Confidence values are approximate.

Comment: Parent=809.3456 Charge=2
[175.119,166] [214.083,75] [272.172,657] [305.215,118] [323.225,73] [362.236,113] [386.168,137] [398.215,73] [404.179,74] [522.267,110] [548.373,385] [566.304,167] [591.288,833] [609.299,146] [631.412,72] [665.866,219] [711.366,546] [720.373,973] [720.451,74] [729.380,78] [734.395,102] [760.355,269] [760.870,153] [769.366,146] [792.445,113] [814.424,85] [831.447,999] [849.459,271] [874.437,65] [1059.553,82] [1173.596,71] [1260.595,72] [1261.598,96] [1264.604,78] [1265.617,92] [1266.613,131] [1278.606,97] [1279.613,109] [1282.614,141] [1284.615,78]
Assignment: [+304.2071]-GC[+57.0215]S[+79.9663]PPAPAGS[+79.9663]PR
P(correct): 0.99
Elemental formula: C55[13C]7H103N17[15N]2O25P2S
Monoisotopic mass: 1616.6744 Da
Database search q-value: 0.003
Protein's organism: Homo sapiens
Explained peaks: 831.447 y9-H3PO4; 591.288 b3-H3PO4; 272.172 y2; 760.355 parent-H3PO4++; 566.304 y6-H3PO4; 175.119 y1; 305.215 intact tag; 362.236 b1; 522.267 b2; 734.395 y8-H3PO4; 398.215 y4-H3PO4

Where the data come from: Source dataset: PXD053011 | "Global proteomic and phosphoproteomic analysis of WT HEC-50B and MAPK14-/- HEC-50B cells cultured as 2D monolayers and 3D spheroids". Sample from Homo sapiens. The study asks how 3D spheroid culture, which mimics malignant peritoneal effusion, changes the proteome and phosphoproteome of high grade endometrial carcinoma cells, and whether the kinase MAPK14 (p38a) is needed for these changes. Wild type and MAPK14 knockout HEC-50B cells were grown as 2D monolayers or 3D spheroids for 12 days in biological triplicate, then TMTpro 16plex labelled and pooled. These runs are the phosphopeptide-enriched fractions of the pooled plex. Sample details: strain: HEC-50B; material: cells; time: 12 days culture; extract: phosphopeptides (Fe-NTA enrichment); mixed conditions: wild type and MAPK14 knockout, 2D monolayer and 3D spheroid; fraction: 3. The proteins underwent trypsin digestion. The peptide ions were fragmented by HCD; the mass spectrometer was Orbitrap Exploris 480.